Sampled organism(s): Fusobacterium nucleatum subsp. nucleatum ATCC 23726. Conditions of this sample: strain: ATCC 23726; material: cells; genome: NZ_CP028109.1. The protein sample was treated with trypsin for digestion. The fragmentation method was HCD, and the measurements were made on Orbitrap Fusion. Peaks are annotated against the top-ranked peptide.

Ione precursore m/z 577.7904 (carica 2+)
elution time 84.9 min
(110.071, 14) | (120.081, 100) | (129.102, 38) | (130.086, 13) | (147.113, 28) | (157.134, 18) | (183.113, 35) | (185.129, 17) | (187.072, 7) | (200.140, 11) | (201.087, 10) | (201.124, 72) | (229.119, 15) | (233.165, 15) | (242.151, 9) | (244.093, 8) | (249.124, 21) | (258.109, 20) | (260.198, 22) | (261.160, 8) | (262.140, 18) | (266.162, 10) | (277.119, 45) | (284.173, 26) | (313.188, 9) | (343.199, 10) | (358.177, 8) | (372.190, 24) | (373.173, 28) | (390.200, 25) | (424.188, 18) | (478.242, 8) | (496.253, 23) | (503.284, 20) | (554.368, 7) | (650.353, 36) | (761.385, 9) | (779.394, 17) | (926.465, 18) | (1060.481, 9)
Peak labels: y1 = 147.11 | y2 = 262.14 | y3 = 390.20 | y4 = 503.28 | y5 = 650.35 | y6 = 779.39 | y7 = 926.47 | b2 = 229.12 | y1-H2O = 129.10 | y1-NH3 = 130.09 | y3-H2O = 372.19 | y3-NH3 = 373.17 | y6-H2O = 761.39 | b3-H2O = 358.18 | a2 = 201.12 | int. FI-CO = 233.17 | int. IQ = 242.15 | int. QD = 244.09 | int. FE-CO = 249.12 | int. FI = 261.16 | int. FE = 277.12 | int. FEF = 424.19 | imm. F = 120.08
Best match: EVFEFIQDK
Confidence: 0.99
Competing matches: none
PTMs: none
Formula: C54H79N11O17
Calculated monoisotopic mass: 1153.5655 Da
Precursor mass error: +0.6 ppm
Share of listed intensity explained: 70%
Cleavages seen: 7 of 8